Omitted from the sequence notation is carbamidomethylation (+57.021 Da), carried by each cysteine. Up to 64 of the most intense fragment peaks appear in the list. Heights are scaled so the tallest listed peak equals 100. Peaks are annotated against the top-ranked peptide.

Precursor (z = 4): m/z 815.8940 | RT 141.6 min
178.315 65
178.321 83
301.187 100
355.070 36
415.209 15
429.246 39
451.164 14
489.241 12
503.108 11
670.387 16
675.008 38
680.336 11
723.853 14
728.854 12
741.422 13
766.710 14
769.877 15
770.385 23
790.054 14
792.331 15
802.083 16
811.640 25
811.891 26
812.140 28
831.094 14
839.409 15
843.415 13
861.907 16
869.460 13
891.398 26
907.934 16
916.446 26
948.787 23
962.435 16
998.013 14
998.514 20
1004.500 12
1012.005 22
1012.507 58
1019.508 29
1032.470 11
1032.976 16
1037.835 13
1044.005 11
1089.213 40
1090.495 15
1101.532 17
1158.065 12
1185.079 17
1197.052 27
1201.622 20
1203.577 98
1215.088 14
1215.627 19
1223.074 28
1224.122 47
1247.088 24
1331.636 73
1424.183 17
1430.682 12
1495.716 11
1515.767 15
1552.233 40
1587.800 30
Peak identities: y4 = 489.241, y12^2 = 680.336, y13^2 +S = 723.853, y15^2 +FE = 861.907, z13 = 1430.682, z18^2 = 1032.470, z21^2 +EVT = 1197.052, z26^2 = 1424.183, b14^2 = 769.877, b15^2 +F = 843.415, b16^2 +E = 907.934, c3 +YPH = 415.209, c7 = 770.385, c8 +V = 869.460, c9 +E = 998.514, c13^2 = 728.854, c16^2 +VFE = 916.446, c19^2 +SPA = 1044.005, c28^2 = 1552.233, prec-17^4 = 811.640, prec-17^4+i = 811.891, prec-17^4+2i = 812.140, z18^2+i = 1032.976
Call: YPHLANGVEVTEEVFESPANIAFEQAENR - fairly confident
Mods: none | Chemical formula: C144H214N38O49 | Monoisotopic mass: 3259.5422 Da | Matched intensity: 26% | Measured neutral mass: 3259.547 Da

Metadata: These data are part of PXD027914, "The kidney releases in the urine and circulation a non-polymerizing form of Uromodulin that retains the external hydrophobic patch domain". Sample conditions: organism: Homo sapiens; method: Orbitrap Fusion Lumos, trypsin digest, EThcD. Proteins were cut into peptides with trypsin. Note that fragmentation was by EThcD.